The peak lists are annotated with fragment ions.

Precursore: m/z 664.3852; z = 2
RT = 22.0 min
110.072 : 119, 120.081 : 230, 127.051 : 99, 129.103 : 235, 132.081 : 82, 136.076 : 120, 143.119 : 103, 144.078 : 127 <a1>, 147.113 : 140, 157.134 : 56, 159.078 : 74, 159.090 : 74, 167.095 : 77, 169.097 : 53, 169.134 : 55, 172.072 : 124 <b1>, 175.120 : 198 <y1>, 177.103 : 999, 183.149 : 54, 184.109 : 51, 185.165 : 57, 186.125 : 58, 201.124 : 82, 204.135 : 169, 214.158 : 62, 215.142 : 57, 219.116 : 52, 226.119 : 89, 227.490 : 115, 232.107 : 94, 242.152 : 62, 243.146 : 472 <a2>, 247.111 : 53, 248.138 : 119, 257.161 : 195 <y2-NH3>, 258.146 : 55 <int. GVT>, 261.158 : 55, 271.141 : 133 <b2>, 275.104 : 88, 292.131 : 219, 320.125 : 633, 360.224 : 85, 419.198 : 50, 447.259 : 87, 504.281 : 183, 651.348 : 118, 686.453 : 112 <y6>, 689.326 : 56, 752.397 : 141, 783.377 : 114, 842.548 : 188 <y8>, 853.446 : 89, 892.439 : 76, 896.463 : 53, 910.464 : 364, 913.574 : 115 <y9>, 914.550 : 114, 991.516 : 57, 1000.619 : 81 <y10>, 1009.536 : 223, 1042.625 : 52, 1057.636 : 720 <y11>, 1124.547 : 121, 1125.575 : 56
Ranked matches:
1) [+57.0215]-NVGSAGVTVVIVR [very likely]
Mods: carbamidomethylation on the N-terminus
Monoisotopic mass: 1326.7619 Da
Mass error: -4.6 ppm
Share of listed intensity explained: 27%
Cleavages seen: 7 of 12
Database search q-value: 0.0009
Species: Homo sapiens
Neutral mass: 1326.756 Da
Order not shown by the fragments: G6-V7, T8-V12

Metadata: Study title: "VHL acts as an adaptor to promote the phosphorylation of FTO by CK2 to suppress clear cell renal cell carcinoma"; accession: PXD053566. Sample: Homo sapiens. Peptides separated by nano-LC and analysed on a Q Exactive HF-X with nanospray ESI; full scan m/z 350-1500 at 60000 resolution, top-40 HCD MS/MS at 15000 resolution, NCE 27%. Cleavage enzyme: trypsin. Fragmentation | HCD.